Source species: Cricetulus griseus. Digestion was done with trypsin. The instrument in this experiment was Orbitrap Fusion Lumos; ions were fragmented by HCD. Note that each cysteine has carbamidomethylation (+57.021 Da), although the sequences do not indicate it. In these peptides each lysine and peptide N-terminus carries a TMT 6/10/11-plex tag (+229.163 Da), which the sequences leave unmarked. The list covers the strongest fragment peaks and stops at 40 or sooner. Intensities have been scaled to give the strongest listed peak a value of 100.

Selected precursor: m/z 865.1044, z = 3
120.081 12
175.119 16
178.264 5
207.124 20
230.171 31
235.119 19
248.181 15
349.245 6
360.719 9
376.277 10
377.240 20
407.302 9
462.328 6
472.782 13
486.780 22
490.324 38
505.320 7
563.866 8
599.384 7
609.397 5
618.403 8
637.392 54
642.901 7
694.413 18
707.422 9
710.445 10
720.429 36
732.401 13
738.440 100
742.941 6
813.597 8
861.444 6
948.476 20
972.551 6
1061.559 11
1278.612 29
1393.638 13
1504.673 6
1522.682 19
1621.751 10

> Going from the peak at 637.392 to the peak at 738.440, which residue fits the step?
The step is 101.048; threonine (T) has residue mass 101.048 and matches it.

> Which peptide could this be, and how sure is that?
FIFTPHVEDGCLSENTTLQR
Estimated probability: 0.99

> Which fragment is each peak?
{"Imm-F": 120.081, "y1": 175.119, "internal PH-CO": 207.124, "whole tag": 230.171, "internal PH": 235.119, "a1": 349.245, "b1": 377.240, "a2": 462.328, "b6^2+": 486.780, "b2": 490.324, "a3": 609.397, "b3": 637.392, "a4": 710.445, "b4-H2O": 720.429, "y6": 732.401, "b4": 738.440, "y7": 861.444, "y8": 948.476, "b6": 972.551, "y9": 1061.559, "y11": 1278.612, "y12": 1393.638, "y13-H2O": 1504.673, "y13": 1522.682, "y14": 1621.751}

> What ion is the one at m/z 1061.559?
The peak at m/z 1061.559 is the ion y9, which here means the last 9 residues (LSENTTLQR), charge 1+.